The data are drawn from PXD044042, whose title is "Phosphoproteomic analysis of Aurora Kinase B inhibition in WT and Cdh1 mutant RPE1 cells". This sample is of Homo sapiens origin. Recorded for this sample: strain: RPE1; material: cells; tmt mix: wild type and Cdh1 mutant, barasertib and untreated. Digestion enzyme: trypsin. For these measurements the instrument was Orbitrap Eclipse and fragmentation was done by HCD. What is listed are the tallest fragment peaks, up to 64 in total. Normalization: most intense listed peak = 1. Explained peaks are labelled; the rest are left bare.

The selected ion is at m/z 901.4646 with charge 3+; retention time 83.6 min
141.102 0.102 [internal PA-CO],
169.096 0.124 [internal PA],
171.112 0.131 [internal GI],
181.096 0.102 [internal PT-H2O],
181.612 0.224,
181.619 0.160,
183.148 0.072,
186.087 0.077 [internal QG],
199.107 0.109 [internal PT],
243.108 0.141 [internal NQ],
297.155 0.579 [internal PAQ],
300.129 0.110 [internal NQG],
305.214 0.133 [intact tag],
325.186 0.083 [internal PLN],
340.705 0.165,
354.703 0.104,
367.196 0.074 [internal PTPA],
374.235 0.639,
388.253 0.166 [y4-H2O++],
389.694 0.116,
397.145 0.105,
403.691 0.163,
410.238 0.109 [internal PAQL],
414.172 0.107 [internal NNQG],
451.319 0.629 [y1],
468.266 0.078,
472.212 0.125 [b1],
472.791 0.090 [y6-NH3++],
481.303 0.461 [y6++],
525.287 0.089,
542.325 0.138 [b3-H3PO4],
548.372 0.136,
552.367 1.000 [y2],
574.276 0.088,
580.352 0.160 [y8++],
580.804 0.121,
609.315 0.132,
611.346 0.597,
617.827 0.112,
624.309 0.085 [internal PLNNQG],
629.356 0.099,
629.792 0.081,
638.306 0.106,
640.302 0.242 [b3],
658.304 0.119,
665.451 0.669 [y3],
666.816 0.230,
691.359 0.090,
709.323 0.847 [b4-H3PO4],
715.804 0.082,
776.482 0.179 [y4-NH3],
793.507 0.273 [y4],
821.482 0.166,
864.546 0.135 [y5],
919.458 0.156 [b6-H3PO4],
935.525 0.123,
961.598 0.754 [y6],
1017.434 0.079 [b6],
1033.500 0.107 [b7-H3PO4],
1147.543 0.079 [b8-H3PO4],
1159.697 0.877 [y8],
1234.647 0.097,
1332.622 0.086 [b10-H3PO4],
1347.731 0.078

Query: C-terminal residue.
Lysine, written K.

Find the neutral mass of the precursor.
A neutral mass of 2701.372 Da follows from (m/z − 1.00728) × 3.

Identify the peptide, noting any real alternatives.
(tmtpro)-S(ph)PAS(ph)PLNNQGIPTPAQLTK(tmtpro)
Posterior probability: 0.99
Other candidates: nothing close

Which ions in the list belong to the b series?
b1, b3 and b6.

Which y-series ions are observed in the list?
y1, y2, y3, y4, y5, y6 and y8.

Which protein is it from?
BTB/POZ domain-containing protein KCTD1 (KCTD1, Q719H9), residues 9 to 27.